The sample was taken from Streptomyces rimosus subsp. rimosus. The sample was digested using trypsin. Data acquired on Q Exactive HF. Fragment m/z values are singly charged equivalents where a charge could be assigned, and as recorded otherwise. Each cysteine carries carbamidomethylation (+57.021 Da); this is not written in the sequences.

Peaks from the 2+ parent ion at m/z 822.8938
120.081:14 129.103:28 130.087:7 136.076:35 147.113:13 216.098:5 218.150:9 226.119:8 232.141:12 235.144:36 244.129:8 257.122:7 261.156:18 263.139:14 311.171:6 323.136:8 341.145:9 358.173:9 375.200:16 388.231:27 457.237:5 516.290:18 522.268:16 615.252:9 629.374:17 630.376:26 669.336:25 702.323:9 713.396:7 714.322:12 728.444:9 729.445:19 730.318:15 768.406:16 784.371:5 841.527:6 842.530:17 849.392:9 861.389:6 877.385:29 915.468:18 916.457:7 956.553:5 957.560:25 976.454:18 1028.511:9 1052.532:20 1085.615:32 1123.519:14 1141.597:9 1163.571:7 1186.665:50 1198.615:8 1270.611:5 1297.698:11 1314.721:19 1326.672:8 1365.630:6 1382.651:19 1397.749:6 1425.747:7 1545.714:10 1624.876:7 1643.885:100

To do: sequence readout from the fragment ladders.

The neutral mass is 1643.773 Da for the 2+ precursor at m/z 822.8938.

The y series is read from the C-terminus and starts from water plus a proton (19.018):
y1 147.113: +128.095 = K
y2 261.156: +114.043 = N
y3 375.200: +114.044 = N
y4 522.268: +147.068 = F
y5 669.336: +147.068 = F
y6 768.406: +99.070 = V
y7 915.468: +147.062 = F
y8 1052.532: +137.064 = H
y 1382.651: +330.119 = an open gap
y 1545.714: +163.063 = Y
The whole peptide (MH+) lies 99.07 above the last y ion, matching V

b ions, from the N-terminus, starting at a proton (1.007):
b2 263.139: +262.132 = possibly V + Y
b 730.318: +467.179 = an open gap
b 877.385: +147.067 = F
b 976.454: +99.069 = V
b 1123.519: +147.065 = F

Partial sequence: VY[330.119]HFVFFNNK.

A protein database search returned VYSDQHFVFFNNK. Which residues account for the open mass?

330.119 Da is SDQ, whose residues add up to 330.118.
Its calculated mass is 1643.773 Da, and the precursor gives 1643.773.

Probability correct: 0.99
Explained peaks: 120.08 (immonium F); 129.10 (y(1)-H2O); 130.09 (y(1)-NH3); 136.08 (immonium Y); 147.11 (y(1)); 235.14 (a(2)); 244.13 (y(2)-NH3); 261.16 (y(2)); 263.14 (b(2)); 358.17 (y(3)-NH3); 375.20 (y(3)); 522.27 (y(4)); 669.34 (y(5)); 702.32 (a(6)); 730.32 (b(6)); 768.41 (y(6)); 849.39 (a(7)); 877.39 (b(7)); 915.47 (y(7)); 976.45 (b(8)); 1052.53 (y(8)); 1123.52 (b(9)); 1163.57 (y(9)-NH3); 1365.63 (y(11)-NH3); 1382.65 (y(11)); 1545.71 (y(12))